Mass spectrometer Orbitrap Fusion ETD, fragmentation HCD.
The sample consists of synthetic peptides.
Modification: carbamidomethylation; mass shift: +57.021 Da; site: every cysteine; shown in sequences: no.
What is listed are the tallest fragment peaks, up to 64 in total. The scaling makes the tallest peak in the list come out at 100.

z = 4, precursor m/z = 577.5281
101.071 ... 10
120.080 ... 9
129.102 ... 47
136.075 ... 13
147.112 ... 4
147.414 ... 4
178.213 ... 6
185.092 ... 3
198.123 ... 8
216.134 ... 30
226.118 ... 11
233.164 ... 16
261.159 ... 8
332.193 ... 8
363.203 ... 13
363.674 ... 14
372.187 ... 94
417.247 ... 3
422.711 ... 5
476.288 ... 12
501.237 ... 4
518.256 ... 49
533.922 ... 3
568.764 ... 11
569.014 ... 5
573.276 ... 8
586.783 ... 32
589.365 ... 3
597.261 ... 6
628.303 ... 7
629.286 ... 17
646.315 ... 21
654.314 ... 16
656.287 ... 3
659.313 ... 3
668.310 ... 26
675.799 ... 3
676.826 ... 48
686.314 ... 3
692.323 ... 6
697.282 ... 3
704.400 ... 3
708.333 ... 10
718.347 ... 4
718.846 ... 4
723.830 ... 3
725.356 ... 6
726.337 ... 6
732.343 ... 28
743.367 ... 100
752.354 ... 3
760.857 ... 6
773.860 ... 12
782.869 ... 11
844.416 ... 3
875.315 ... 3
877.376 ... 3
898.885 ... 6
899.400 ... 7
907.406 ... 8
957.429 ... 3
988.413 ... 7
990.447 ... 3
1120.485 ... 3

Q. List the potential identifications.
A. SKFIIDDHTDYQTPQGENAK
Posterior probability: 99%

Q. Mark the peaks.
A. 101.071 = Q immonium | 120.080 = F immonium | 129.102 = y_1-H2O | 136.075 = Y immonium | 147.112 = y_1 | 198.123 = b_2-H2O | 216.134 = b_2 | 226.118 = internal PQ | 233.164 = internal FI-CO | 261.159 = internal FI | 332.193 = y_3 | 363.203 = b_3 | 363.674 = y_7-NH3++ | 372.187 = y_7++ | 422.711 = y_8++ | 476.288 = b_4 | 518.256 = y_5 | 573.276 = precursor-NH3++++ | 586.783 = b_10++ | 589.365 = b_5 | 597.261 = internal PQGENA | 628.303 = y_6-H2O | 629.286 = y_6-NH3 | 646.315 = y_6 | 668.310 = b_11++ | 704.400 = b_6 | 723.830 = b_12-NH3++ | 725.356 = y_7-H2O | 726.337 = y_7-NH3 | 732.343 = b_12++ | 743.367 = y_7 | 773.860 = b_13-H2O++ | 782.869 = b_13++ | 844.416 = y_8 | 907.406 = y_16-H2O++

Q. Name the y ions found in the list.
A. y1, y3, y5, y6, y7 and y8.

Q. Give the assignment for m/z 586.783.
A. At m/z 586.783: b_10++, corresponding to the first 10 residues (SKFIIDDHTD), charge 2+.